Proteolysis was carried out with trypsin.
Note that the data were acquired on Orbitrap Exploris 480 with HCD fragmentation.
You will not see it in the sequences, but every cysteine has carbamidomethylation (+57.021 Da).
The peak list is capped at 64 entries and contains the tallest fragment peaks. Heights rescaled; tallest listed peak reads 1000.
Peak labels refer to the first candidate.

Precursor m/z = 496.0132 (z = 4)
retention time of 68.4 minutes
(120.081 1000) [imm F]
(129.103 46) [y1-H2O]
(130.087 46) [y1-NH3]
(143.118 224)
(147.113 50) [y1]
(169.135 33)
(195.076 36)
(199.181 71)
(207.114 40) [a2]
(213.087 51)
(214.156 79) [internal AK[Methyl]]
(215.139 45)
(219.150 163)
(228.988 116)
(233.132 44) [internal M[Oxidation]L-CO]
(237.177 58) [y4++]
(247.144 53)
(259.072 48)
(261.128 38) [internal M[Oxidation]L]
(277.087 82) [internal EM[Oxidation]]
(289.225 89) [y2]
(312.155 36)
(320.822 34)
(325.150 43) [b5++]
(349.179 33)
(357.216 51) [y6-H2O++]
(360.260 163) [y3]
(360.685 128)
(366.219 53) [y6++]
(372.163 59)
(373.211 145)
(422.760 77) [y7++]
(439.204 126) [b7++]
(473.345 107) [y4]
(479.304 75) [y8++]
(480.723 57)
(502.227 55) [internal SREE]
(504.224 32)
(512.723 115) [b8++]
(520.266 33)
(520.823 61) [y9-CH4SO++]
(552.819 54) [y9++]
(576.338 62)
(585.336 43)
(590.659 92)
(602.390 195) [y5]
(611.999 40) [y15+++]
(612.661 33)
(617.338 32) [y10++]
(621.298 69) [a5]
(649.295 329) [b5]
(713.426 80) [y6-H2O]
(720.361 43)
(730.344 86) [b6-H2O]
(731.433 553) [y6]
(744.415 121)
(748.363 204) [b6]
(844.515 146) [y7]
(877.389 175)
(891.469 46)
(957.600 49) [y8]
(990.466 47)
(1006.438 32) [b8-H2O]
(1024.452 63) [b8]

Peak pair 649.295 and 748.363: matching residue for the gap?
The gap amounts to 99.068; the matching residue is valine (V) at residue mass 99.068.

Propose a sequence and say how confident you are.
FSREEVEM[Oxidation]LIEELAK[Methyl]K
How sure: 90%